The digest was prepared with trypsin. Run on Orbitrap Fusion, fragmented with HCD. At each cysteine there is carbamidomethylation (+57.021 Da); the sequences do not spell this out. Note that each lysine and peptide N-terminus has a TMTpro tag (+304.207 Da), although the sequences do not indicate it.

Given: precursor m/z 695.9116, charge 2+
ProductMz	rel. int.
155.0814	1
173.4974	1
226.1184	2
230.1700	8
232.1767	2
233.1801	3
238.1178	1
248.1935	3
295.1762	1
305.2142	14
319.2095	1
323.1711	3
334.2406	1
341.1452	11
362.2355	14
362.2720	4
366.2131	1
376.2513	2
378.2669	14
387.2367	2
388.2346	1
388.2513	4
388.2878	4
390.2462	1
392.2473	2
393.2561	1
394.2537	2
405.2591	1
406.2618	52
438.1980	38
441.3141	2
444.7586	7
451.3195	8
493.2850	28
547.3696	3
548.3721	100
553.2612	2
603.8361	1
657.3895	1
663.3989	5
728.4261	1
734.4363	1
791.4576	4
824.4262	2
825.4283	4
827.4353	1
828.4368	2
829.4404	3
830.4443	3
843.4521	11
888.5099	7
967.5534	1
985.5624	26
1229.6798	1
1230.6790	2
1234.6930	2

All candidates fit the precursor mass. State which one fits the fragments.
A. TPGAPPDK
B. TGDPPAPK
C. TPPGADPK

TPPGADPK, option C. Matched ions (b and y): 8 for A, 6 for B and 13 for C.

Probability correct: 99%
Ion assignments: y1 = 451.32; y2 = 548.37; y3 = 663.40; y4 = 734.44; y5 = 791.46; y6 = 888.51; y6 2+ = 444.76; y7 = 985.56; y7 2+ = 493.29; b1 = 406.26; b4 = 657.39; b5 = 728.43; b6 = 843.45; y7-H2O = 967.55; a1 = 378.27; internal PG = 155.08; internal PGA = 226.12; internal PPGA = 323.17; internal PGAD = 341.15; internal PPGAD = 438.20; cleaved tag = 305.21